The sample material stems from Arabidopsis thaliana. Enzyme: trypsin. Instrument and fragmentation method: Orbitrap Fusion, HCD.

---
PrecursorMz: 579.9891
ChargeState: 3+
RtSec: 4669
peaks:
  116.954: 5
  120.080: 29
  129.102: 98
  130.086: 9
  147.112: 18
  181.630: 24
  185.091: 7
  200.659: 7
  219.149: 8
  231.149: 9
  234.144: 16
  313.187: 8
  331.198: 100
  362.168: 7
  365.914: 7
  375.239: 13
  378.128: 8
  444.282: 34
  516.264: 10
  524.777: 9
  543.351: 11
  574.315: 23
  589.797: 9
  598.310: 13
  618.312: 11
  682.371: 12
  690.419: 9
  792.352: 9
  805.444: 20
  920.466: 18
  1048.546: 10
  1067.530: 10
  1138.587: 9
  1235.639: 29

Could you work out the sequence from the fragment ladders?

Precursor record: m/z 579.9891 | charge 3+ | neutral mass 1736.945 Da.

y series, read from the C-terminus, beginning at water plus a proton (19.018):
y1 147.112: +128.094 = K
y2 234.144: +87.032 = S
y3 331.198: +97.054 = P
y4 444.282: +113.084 = L/I
y5 543.351: +99.069 = V
y6 690.419: +147.068 = F
y7 805.444: +115.025 = D
y8 920.466: +115.022 = D
y9 1067.530: +147.064 = F
y10 1138.587: +71.057 = A
y11 1235.639: +97.052 = P
From the end of the y ladder to the whole peptide (MH+): 502.31 = unidentified residues

Reading the b ions from the N-terminus, with a proton (1.007) as the start:
b? 375.239: +374.232 = unidentified residues
b? 1048.546: +673.307 = unidentified residues

From b 375.239, y 1235.639 and the neutral mass: 128.08 = K

Sequence with mass gaps: {374.232}KPAFDDFVLPSK. I and L are not distinguished.

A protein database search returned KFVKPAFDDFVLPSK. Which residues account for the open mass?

The gap of 374.232 is KFV, calculated 374.232.
Calculated mass 1736.950 Da; observed 1736.945 Da.

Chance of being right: 99%
Identified fragments:
y(1)+	147.11
y(2)+	234.14
y(3)+	331.20
y(4)+	444.28
y(5)+	543.35
y(6)+	690.42
y(7)+	805.44
y(8)+	920.47
y(9)+	1067.53
y(10)+	1138.59
y(11)+	1235.64
y(11)++	618.31
y(12)++	682.37
b(3)+	375.24
b(9)+	1048.55
b(9)++	524.78
b(10)++	598.31
y(1)-H2O+	129.10
y(1)-NH3+	130.09
y(3)-H2O+	313.19
b(9)-NH3++	516.26
b(10)-NH3++	589.80
precursor-NH3+++	574.32
internal PS	185.09
internal DFV	362.17
internal FDD	378.13
F immonium	120.08